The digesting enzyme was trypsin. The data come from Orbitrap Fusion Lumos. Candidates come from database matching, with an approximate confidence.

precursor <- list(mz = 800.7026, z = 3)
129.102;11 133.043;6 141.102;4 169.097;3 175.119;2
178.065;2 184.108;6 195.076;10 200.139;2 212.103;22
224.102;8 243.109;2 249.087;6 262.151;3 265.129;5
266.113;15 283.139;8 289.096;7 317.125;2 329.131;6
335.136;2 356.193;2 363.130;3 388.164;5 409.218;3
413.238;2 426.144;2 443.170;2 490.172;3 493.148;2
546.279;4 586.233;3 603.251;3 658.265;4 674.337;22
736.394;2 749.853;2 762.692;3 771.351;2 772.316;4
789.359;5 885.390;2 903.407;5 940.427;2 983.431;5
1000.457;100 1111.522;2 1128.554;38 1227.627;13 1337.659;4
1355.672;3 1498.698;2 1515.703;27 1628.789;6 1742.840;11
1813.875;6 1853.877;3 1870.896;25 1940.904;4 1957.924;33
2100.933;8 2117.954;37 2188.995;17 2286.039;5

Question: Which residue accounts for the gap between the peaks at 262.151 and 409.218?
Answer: Measured gap 147.067 versus residue mass 147.068: a match to phenylalanine (F).

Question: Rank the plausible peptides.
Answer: NPAC[Carbamidomethyl]SGANIC[Carbamidomethyl]QVKPNDQHFSR
Reliability: 99%

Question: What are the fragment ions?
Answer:
133.043,imm(C(cam))
141.102,int. PA-CO
169.097,int. PA
175.119,y1
184.108,a2
195.076,b2-NH3
212.103,b2
243.109,int. GAN
262.151,y2
265.129,b3-H2O
266.113,b3-NH3
283.139,b3
289.096,int. C[Carbamidomethyl]Q
356.193,int. GANI
388.164,int. NIC[Carbamidomethyl]
409.218,y3
426.144,b4-NH3
443.170,b4
546.279,y4
658.265,b7
674.337,y5
749.853,y12-NH3++
762.692,y20+++
771.351,y6-H2O
789.359,y6
885.390,b9
903.407,y7
983.431,y8-NH3
1000.457,y8
1111.522,y9-NH3
1128.554,y9
1227.627,y10
1337.659,y11-H2O
1355.672,y11
1498.698,y12-NH3
1515.703,y12
1628.789,y13
1742.840,y14
1813.875,y15
1853.877,y16-NH3
1870.896,y16
1940.904,y17-NH3
1957.924,y17
2100.933,y18-NH3
2117.954,y18
2188.995,y19
2286.039,y20